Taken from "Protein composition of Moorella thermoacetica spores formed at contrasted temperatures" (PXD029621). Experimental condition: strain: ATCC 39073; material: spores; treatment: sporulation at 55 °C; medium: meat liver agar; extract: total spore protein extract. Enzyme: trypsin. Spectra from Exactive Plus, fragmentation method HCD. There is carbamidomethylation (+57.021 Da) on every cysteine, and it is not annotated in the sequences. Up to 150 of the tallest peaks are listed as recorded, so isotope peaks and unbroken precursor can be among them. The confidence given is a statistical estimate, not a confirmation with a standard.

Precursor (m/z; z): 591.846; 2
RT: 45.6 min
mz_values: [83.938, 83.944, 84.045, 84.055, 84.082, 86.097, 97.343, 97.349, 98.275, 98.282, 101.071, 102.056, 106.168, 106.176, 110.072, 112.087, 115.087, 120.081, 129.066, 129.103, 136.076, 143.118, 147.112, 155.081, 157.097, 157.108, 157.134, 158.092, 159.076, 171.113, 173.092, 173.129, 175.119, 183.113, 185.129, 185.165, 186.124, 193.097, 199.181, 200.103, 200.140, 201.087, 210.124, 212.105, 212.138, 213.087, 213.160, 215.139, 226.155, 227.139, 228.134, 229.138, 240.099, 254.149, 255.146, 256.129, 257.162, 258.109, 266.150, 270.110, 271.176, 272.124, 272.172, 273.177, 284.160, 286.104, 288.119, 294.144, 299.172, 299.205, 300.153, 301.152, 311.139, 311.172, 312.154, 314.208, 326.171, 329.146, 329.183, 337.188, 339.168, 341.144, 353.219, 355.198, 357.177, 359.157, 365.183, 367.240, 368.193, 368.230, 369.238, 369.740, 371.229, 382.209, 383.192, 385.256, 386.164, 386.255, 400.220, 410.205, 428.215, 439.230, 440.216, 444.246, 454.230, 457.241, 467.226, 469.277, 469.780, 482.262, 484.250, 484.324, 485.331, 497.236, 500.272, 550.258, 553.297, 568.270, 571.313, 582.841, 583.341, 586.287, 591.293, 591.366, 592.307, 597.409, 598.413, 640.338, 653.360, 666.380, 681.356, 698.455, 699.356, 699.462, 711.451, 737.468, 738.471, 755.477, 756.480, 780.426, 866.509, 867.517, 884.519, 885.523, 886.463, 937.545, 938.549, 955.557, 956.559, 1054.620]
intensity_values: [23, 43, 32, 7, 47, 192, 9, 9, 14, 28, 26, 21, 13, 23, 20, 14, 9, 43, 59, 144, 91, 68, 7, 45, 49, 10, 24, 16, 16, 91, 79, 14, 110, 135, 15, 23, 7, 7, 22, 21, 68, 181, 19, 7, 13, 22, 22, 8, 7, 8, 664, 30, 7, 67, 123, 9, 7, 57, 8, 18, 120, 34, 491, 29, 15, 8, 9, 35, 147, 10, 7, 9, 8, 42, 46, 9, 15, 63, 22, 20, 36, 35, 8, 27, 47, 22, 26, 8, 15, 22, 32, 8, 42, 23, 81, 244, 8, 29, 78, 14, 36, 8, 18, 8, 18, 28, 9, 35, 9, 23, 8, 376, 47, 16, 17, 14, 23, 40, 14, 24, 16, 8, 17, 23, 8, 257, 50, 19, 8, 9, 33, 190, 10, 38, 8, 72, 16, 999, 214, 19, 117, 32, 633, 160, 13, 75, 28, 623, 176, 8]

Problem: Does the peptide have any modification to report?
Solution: No.

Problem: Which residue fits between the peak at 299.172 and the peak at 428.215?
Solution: The step is 129.043; glutamate (E) has residue mass 129.043 and matches it.

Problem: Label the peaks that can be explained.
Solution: 175.12 is y1, 272.17 is y2, 385.26 is y3, 484.32 is y4, 597.41 is y5, 698.46 is y6, 755.48 is y7, 884.52 is y8, 955.56 is y9, 1054.62 is y10, 129.07 is b2, 228.13 is b3, 299.17 is b4, 428.22 is b5, 586.29 is b7, 157.11 is y1-H2O, 158.09 is y1-NH3, 255.15 is y2-NH3, 368.23 is y3-NH3, 737.47 is y7-H2O, 369.24 is y7-H2O 2+, 866.51 is y8-H2O, 937.55 is y9-H2O, 469.28 is y9-H2O 2+, 210.12 is b3-H2O, 410.21 is b5-H2O, 467.23 is b6-H2O, 568.27 is b7-H2O, 681.36 is b8-H2O, 780.43 is b9-H2O, 101.07 is a2, 200.14 is a3, 271.18 is a4, 400.22 is a5, 582.84 is precursor-H2O 2+, 129.10 is internal-GV-CO, 143.12 is internal-VA-CO, 157.10 is internal-GV, 159.08 is internal-GT, 171.11 is internal-VA, 173.09 is internal-AE-CO, 185.17 is internal-IV-CO, 201.09 is internal-AE, 213.16 is internal-IV, 215.14 is internal-TI, 240.10 is internal-AEG-H2O, 258.11 is internal-AEG, 270.11 is internal-EGT-H2O, 288.12 is internal-EGT, 300.15 is internal-VAE, 314.21 is internal-TIV, 357.18 is internal-GVAE, 359.16 is internal-AEGT, 371.23 is internal-GTIV, 84.05 is imm E-H2O, 86.10 is imm L/I, 102.06 is imm E, 112.09 is imm R-NH3, 229.14 is b3 isotope, 273.18 is y2 isotope, 369.74 is y7-H2O 2+ isotope, 469.78 is y9-H2O 2+ isotope, 485.33 is y4 isotope, 583.34 is precursor-H2O 2+ isotope, 598.41 is y5 isotope, 699.46 is y6 isotope, 738.47 is y7-H2O isotope, 756.48 is y7 isotope, 867.52 is y8-H2O isotope, 885.52 is y8 isotope, 938.55 is y9-H2O isotope, 956.56 is y9 isotope

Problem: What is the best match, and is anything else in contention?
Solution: AGVAEGTIVIPR (99%)

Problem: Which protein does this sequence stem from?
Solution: 5-hydroxybenzimidazole synthase BzaB (bzaB, Q2RHR5), residues 32 to 43; it is shared, with other genes numbering 1.

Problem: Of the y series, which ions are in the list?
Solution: y1, y2, y3, y4, y5, y6, y7, y8, y9 and y10.

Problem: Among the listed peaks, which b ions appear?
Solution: b2, b3, b4, b5 and b7.